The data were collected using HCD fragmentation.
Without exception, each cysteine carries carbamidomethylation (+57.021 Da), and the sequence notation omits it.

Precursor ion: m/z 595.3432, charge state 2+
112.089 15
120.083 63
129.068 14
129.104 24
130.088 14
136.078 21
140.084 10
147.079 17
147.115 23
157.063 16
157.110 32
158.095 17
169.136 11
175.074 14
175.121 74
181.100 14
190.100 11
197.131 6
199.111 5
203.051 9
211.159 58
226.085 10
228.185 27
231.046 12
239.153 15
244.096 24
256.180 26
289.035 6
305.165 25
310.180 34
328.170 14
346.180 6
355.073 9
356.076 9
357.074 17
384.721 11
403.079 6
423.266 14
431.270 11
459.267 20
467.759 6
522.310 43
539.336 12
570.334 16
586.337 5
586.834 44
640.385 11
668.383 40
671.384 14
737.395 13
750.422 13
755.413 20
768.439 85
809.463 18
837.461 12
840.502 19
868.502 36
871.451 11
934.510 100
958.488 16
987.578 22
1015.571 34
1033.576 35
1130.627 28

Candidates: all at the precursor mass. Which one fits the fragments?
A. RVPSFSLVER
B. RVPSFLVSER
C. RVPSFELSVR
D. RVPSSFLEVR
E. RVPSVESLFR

RVPSVESLFR, candidate E.

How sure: 0.99
What each peak is: 175.121 y1; 522.310 y4; 750.422 y6; 837.461 y7; 934.510 y8; 467.759 y8²⁺; 1033.576 y9; 256.180 b2; 539.336 b5; 668.383 b6; 755.413 b7; 868.502 b8; 1015.571 b9; 157.110 y1-H2O; 158.095 y1-NH3; 305.165 y2-NH3; 239.153 b2-NH3; 228.185 a2; 640.385 a6; 840.502 a8; 987.578 a9; 586.337 parent-H2O²⁺; 586.834 parent-NH3²⁺; 169.136 int VP-CO; 197.131 int VP; 112.089 imm(R-NH3); 120.083 imm(F)